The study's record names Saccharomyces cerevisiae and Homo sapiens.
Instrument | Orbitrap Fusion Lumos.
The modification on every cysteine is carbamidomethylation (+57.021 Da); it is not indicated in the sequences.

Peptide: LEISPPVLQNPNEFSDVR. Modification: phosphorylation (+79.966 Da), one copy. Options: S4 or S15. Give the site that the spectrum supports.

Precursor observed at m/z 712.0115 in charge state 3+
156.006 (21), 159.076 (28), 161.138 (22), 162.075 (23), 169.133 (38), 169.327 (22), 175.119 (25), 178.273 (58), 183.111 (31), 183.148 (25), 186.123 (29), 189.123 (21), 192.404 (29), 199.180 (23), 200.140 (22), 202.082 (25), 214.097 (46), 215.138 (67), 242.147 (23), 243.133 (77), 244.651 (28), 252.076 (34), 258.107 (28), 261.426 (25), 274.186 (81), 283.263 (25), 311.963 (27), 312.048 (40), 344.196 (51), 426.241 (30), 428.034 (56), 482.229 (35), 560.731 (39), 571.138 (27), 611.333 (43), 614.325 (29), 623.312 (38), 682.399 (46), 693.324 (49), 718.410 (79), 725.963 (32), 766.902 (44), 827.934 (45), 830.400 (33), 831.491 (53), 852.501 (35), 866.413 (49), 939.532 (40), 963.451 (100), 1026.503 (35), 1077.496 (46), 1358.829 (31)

The modification sits at S4, so the peptide is LEIS(ph)PPVLQNPNEFSDVR. y_5+ at 623.312, y_8+ at 963.451 and y_9+ at 1077.496 can be matched with the modification on S4, but not with it on S15.

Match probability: 99%
Peak annotations: 963.451 y_8+ | 274.186 y_2+ | 718.410 b_7-H3PO4+ | 243.133 b_2+ | 215.138 a_2+ | 831.491 b_8-H3PO4+ | 1077.496 y_9+ | 623.312 y_5+ | 482.229 y_8++ | 175.119 y_1+